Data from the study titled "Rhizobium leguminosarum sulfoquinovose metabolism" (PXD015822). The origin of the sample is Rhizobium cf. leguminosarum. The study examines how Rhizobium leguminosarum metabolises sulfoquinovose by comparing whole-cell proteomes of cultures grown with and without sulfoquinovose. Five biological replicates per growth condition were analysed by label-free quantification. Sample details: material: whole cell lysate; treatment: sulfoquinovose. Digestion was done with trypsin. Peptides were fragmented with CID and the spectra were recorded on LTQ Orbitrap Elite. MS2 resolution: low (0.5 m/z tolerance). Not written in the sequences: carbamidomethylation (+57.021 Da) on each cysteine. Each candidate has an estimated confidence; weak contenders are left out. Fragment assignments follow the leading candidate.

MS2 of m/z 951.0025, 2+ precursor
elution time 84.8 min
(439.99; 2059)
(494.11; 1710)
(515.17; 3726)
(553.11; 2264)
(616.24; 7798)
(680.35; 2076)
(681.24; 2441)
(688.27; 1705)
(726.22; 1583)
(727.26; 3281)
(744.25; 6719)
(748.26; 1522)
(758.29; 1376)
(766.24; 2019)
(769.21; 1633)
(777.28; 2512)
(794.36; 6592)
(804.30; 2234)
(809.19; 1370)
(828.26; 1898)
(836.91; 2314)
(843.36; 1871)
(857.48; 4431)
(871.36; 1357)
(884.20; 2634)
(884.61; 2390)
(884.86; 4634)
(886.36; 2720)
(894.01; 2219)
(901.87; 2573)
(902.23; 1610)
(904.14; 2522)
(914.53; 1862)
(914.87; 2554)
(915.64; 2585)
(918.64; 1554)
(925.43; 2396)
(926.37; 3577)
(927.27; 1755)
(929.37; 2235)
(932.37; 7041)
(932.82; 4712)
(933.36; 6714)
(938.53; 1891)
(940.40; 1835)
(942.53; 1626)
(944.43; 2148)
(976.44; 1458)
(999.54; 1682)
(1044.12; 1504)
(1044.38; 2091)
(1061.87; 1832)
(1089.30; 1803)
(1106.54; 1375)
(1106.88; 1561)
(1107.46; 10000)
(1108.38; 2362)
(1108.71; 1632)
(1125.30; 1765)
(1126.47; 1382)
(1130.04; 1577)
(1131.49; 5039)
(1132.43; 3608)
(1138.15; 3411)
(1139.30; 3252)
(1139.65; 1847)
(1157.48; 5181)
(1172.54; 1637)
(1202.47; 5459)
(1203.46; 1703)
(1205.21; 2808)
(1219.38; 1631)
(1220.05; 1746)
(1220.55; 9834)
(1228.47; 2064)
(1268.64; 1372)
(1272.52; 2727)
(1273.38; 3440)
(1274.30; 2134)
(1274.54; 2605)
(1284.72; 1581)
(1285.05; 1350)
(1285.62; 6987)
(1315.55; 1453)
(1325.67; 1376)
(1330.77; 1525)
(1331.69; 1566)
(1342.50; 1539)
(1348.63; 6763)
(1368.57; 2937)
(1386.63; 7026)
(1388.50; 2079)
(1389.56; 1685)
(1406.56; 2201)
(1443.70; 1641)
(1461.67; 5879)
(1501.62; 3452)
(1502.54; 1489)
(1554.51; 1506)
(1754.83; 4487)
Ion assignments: 515.17 [y5], 616.24 [y6 +T], 744.25 [y7 +Q], 857.48 [y8 +L], 944.43 [y9 +S], 1107.46 [y10 +Y], 1220.55 [y11 +L], 1348.63 [y12 +Q], 1461.67 [y13 +I], 894.01 [y16++ +PDI], 439.99 [b4], 553.11 [b5 +I], 681.24 [b6 +Q], 794.36 [b7 +L], 1044.38 [b9 +YS], 1157.48 [b10 +L], 1285.62 [b11 +Q], 1386.63 [b12 +T], 1754.83 [b16], 727.26 [y7-NH3], 1443.70 [y13-H2O], 777.28 [b7-NH3], 940.40 [b8-NH3], 1268.64 [b11-NH3], 1368.57 [b12-H2O], 1108.38 [y10 iso1]
Sequences that fit:
1. NPDIIQLYSLQTPN[Deamidated]GVK (90%)
Chemical formula: C85H137N21O28; Theoretical neutral mass: 1899.9942 Da; Error: -2.0 ppm; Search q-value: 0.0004